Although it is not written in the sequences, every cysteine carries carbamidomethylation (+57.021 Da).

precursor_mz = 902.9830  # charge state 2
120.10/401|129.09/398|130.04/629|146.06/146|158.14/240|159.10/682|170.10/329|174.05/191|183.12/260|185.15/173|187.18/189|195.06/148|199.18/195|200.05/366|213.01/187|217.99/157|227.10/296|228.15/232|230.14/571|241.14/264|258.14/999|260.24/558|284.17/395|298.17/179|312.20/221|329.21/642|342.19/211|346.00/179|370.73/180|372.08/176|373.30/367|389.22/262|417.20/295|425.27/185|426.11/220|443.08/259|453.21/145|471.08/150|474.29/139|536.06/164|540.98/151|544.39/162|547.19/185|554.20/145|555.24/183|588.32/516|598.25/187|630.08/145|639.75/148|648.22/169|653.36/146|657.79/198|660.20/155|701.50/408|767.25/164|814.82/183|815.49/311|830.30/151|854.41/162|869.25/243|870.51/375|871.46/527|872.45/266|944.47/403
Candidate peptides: {"WAAQTGFVENINTILK": "very high, 99%"}
Monoisotopic mass: 1803.9519 Da
Precursor error: -0.3 ppm
Bonds covered: 9 of 15
Observed mass: 1803.951 Da
Order taken from the database: W1-A2, Q4-V8, L15-K16
Identified fragments: 120.10 = imm(F), 129.09 = y_1-H2O, 230.14 = a_2, 258.14 = b_2, 260.24 = y_2, 329.21 = b_3, 373.30 = y_3, 474.29 = y_4, 588.32 = y_5, 598.25 = b_6-NH3, 701.50 = y_6, 815.49 = y_7, 944.47 = y_8

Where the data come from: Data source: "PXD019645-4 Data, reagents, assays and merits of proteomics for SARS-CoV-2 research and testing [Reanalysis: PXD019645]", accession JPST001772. Spectral libraries for DIA and PRM assays of viral proteins were also generated. Protease for the digest: trypsin. Instrument used: Orbitrap Fusion Lumos. Fragment masses are of low resolution, good to about 0.5 m/z.